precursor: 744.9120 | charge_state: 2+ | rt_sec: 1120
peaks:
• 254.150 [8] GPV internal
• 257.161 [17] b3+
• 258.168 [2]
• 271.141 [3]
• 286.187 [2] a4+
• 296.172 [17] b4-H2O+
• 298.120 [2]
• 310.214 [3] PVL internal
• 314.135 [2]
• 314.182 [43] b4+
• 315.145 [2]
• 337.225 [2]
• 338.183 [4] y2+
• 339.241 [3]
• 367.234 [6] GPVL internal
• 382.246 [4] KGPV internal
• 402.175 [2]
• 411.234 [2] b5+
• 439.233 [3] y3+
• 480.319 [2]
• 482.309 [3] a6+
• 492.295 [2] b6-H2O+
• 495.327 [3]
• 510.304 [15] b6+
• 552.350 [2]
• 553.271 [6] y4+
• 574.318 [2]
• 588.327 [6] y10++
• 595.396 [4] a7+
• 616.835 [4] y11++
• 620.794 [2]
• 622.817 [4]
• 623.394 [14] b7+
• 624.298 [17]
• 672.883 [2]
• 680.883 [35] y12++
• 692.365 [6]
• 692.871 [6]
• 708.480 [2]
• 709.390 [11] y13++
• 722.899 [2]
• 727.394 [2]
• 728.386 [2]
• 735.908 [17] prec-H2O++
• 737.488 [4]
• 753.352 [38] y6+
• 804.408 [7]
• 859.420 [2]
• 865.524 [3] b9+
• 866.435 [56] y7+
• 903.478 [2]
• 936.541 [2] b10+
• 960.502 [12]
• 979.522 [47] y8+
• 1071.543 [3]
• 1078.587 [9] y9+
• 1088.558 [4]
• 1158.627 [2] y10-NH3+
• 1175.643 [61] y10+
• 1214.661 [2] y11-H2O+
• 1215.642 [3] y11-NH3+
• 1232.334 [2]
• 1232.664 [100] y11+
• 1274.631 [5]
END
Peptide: AGKGPVLLEANTYR
Est. probability: 0.99
Elemental formula: C66H109N19O20
Monoisotopic mass: 1487.8096 Da
Matched intensity: 83%
Neutral mass: 1487.809 Da
Order not fixed by the main ion series: Y13-R14
Likely also present: SQWQGVTEANLEK (2+), giving b3+ 402.175, y5+ 574.318, y7+ 804.408, y8+ 903.478, y9+ 960.502, y10+ 1088.558, y11+ 1274.631

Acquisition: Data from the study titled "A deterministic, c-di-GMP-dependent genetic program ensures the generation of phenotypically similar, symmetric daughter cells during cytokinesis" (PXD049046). The sample was obtained from Myxococcus xanthus. Peptides were generated by digestion with trypsin. Spectra from Orbitrap Exploris 480, fragmentation method HCD.